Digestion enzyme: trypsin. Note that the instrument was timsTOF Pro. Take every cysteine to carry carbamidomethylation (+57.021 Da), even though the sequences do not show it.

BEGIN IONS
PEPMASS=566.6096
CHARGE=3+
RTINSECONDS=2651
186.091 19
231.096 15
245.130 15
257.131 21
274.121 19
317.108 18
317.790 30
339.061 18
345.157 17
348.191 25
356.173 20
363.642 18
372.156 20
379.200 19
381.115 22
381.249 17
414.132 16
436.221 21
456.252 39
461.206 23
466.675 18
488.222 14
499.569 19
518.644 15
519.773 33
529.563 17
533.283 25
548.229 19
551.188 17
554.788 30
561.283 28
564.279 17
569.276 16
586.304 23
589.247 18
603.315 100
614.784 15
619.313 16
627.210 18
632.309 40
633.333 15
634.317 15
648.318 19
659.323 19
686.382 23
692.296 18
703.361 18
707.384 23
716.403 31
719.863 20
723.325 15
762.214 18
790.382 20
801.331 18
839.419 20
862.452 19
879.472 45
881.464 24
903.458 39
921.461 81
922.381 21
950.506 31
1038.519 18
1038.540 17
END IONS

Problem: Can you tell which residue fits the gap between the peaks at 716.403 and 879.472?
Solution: Taking the difference yields 163.069, in agreement with tyrosine (Y), residue mass 163.063.

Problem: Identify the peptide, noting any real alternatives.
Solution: EMVTEASAYLFHATK, 0.99

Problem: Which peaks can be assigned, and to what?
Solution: {"456.252": "y4", "603.315": "y5", "716.403": "y6", "879.472": "y7", "950.506": "y8", "554.788": "y10++", "619.313": "y11++", "461.206": "b4", "586.304": "y5-NH3", "862.452": "y7-NH3", "801.331": "b8-H2O", "348.191": "AYL internal", "561.283": "YLFH internal"}

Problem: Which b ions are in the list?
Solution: b4.